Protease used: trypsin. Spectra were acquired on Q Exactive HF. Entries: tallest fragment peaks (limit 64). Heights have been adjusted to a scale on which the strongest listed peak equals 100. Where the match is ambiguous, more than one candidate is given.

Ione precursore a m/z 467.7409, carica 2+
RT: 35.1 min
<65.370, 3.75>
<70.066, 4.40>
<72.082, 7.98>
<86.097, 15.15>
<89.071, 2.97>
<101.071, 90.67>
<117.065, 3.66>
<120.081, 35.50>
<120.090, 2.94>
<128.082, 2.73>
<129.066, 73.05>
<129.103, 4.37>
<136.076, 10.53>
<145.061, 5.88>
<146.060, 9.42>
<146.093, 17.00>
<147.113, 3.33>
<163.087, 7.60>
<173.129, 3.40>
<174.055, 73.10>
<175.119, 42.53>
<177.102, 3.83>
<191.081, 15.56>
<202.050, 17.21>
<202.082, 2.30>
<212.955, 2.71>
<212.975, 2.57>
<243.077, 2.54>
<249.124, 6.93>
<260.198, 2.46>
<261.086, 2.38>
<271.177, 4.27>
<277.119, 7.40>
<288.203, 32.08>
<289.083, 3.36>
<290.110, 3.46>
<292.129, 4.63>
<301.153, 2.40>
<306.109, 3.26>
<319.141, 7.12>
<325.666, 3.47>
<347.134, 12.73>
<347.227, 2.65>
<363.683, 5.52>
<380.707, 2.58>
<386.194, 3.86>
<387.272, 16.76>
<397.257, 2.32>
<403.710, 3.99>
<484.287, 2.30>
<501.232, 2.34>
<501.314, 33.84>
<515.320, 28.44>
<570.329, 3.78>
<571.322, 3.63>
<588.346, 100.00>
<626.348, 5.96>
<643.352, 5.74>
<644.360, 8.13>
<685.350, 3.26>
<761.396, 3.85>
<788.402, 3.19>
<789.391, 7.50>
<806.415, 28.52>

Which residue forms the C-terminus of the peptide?
Arginine [R].

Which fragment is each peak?
588.346 y5
101.071 a2
129.066 b2
175.119 y1
501.314 y4
288.203 y2
806.415 y6
387.272 y3
86.097 Imm-L/I
347.134 b3
72.082 Imm-V
789.391 y6-NH3
319.141 a3
271.177 y2-NH3
403.710 y6++
571.322 y5-NH3
306.109 internal-W(+31.99)S
788.402 y6-H2O
301.153 internal-SNV
484.287 y4-NH3
202.082 internal-SN

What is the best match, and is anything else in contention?
GAW(+31.99)SNVLR
Confidence in the match: probable, 90%